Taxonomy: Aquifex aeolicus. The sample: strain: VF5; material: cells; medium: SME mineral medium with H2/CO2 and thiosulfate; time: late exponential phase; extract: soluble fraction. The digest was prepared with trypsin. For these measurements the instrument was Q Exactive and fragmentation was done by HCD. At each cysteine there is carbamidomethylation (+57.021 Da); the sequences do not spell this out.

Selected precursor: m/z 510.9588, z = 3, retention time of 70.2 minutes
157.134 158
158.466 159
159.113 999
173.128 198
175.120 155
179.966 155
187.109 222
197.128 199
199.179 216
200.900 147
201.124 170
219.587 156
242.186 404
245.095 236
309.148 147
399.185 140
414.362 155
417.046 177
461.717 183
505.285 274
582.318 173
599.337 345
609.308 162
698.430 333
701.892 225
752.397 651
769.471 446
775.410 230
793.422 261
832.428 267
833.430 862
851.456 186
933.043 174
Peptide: KELDLYANLRPAK
Chance of being right: 90%
Elemental formula: C69H115N19O20 | Calculated mass: 1529.8566 Da | Cleavages seen: 4 of 12 | Source protein: 3-isopropylmalate dehydrogenase (leuB, O66607) | Position in protein: 98-110 | Neutral mass: 1529.855 Da | Stretches of unproven order: E2-L5, N8-K13
Fragment ions: 698.430 (y6), 769.471 (y7), 701.892 (y12++), 599.337 (b5), 833.430 (b7), 201.124 (y2-NH3), 582.318 (b5-NH3), 505.285 (p-NH3+++)